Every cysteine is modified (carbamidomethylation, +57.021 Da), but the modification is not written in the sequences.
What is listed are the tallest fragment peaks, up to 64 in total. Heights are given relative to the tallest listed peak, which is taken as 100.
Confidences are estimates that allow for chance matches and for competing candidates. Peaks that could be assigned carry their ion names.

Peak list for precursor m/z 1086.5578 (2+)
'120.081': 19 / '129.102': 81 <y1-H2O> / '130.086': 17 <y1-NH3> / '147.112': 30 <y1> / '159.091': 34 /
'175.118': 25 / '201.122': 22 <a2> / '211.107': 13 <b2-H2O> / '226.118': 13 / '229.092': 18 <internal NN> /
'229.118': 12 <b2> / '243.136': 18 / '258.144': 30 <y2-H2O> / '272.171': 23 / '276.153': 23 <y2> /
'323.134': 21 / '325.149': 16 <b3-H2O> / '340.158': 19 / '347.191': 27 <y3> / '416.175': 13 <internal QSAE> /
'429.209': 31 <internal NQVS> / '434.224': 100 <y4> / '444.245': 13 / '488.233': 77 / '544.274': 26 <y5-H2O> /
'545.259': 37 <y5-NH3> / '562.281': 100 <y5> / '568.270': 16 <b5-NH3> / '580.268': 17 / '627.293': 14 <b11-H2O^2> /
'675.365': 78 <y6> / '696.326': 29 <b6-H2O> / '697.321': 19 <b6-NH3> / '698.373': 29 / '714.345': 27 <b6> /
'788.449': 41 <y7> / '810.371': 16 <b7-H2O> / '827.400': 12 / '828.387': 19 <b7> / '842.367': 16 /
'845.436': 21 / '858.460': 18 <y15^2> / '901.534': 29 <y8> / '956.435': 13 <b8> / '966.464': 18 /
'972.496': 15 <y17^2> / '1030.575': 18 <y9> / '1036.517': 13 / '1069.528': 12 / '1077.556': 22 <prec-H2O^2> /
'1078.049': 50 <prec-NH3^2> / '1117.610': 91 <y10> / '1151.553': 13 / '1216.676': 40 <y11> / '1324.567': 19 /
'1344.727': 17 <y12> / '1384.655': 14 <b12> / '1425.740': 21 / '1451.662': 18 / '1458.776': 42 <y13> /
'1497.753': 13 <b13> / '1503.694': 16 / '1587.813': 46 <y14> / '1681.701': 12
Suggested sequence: EVNNKENQVSELLIQSAEK [0.99]
PTMs: none | Error: -2.7 ppm | Intensity explained: 72% | Source protein: Synaptonemal complex protein 1 (Sycp1, Q62209) | Observed mass: 2171.101 Da

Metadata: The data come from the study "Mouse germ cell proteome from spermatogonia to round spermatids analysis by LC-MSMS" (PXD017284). In terms of species, the sample is from Mus musculus. Sample conditions: material: male germ cells; time: round spermatids; fraction: fraction 1. Protein digestion was performed with trypsin. The instrument was Q Exactive HF, and the fragmentation method was HCD.